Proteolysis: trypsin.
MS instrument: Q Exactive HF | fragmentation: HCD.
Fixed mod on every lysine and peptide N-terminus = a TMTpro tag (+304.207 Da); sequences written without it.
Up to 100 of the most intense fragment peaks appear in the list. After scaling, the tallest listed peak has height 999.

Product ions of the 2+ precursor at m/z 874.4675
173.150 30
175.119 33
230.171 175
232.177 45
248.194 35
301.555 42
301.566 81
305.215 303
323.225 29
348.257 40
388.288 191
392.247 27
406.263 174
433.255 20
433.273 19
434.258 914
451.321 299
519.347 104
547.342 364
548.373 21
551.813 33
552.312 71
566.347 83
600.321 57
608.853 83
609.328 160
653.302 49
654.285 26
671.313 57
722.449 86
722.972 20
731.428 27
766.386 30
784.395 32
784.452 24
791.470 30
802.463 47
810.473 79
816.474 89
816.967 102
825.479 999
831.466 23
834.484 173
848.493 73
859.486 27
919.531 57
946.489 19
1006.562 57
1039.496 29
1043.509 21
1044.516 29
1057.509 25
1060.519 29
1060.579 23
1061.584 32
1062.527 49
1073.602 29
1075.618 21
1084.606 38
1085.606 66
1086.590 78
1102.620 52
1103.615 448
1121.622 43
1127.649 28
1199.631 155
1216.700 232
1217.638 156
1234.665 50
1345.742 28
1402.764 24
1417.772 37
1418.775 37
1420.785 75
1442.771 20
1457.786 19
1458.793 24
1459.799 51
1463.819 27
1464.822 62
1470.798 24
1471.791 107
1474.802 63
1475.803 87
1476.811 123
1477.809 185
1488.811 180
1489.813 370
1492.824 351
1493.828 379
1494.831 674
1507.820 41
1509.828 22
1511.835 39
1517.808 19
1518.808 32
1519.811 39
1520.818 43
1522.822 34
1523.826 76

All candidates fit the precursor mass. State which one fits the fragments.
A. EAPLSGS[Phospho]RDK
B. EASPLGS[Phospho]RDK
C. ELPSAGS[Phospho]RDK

C
Ion matches (b and y): 6 for A, 6 for B and 8 for C.

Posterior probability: 99%
Annotation: [(825.479, "p-H3PO4++"), (434.258, "b1"), (1103.615, "y8-H3PO4"), (547.342, "b2"), (305.215, "intact tag"), (451.321, "y1"), (1216.700, "y9-H3PO4"), (406.263, "a1"), (1199.631, "b9-H3PO4"), (519.347, "a2"), (722.449, "y3"), (608.853, "y9-H3PO4++"), (566.347, "y2"), (848.493, "y5-H3PO4"), (552.312, "y8-H3PO4++"), (919.531, "y6-H3PO4"), (1006.562, "y7-H3PO4"), (600.321, "b9-H3PO4++"), (802.463, "b5"), (1084.606, "b8-H3PO4"), (791.470, "y4-H3PO4"), (859.486, "b6"), (731.428, "b4"), (784.452, "b5-H2O")]